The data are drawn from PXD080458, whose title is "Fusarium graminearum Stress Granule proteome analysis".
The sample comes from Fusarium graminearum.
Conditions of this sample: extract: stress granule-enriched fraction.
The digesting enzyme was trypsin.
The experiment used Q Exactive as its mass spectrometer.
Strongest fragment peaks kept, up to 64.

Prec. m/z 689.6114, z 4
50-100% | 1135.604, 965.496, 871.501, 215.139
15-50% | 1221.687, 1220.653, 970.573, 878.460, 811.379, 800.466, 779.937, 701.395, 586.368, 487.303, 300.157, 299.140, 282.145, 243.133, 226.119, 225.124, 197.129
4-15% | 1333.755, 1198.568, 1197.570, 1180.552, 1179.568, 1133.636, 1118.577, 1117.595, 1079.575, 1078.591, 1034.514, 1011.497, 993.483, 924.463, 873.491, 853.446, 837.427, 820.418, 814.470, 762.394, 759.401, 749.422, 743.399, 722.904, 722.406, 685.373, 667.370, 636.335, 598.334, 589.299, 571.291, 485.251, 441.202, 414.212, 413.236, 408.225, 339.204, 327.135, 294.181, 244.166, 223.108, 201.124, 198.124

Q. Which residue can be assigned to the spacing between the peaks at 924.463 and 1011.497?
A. Measured gap 87.034 versus residue mass 87.032: a match to serine (S).

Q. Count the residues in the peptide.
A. A total of 23 residues.

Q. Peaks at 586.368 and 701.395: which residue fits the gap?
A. The step is 115.027; aspartate (D) has residue mass 115.027 and matches it.

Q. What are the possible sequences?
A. {"YYLYHALSWPQLSYVAVDVSRPK": "99%"}

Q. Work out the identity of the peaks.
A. 244.166 y2, 299.140 a2, 327.135 b2, 339.204 int. PQL, 414.212 int. LYH, 485.251 int. LYHA, 487.303 y4, 586.368 y5, 589.299 int. PQLSY, 701.395 y6, 722.406 y13-H2O^2, 722.904 y13-NH3^2, 779.937 y14^2, 800.466 y7, 811.379 b6, 871.501 y8, 924.463 b7, 970.573 y9, 993.483 b8-H2O, 1011.497 b8, 1133.636 y10, 1179.568 b9-H2O, 1197.570 b9, 1198.568 b9 iso1, 1333.755 y12

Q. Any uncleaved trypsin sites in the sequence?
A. No missed cleavages.

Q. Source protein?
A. N-acetyltransferase domain-containing protein (FUG_LOCUS34986, A0A2H3FF89, Gibberella zeae), residues 30 to 52.

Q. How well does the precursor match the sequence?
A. Theory gives m/z 689.6115; the error is then -0.2 ppm.

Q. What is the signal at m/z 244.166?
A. The peak at m/z 244.166 is assigned to y2, which represents the last 2 residues (PK), charge 1+.